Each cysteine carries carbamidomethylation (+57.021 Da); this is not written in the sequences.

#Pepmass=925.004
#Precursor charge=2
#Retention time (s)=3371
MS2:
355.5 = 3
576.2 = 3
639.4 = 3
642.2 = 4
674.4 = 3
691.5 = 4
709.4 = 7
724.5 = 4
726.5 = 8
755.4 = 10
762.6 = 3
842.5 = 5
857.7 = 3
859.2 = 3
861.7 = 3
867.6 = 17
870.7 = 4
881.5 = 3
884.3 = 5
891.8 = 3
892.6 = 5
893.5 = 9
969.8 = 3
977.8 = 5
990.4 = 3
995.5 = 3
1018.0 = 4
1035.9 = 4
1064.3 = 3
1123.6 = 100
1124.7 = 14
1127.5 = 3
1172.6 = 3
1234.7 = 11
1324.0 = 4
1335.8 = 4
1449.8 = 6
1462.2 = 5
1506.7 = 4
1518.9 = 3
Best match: DKSGPLQPGVDIIEGPVK (prob. 0.99)
PTMs: none | Chemical formula: C82H137N21O27 | Calculated monoisotopic mass: 1847.9993 Da | Bonds covered: 9 of 17
Peak annotations:
y6	642.2
b7-NH3	709.4
b7	726.5
y7	755.4
y17 2+	867.6
y8	870.7
y9	969.8
y11	1123.6
y11 13C	1124.7
y12-NH3	1234.7
b14	1449.8
b15	1506.7
y15	1518.9

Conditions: Digestion protease: trypsin. The measurements used LTQ Orbitrap Elite as the mass spectrometer and CID for fragmentation. MS2 resolution: low (0.5 m/z tolerance).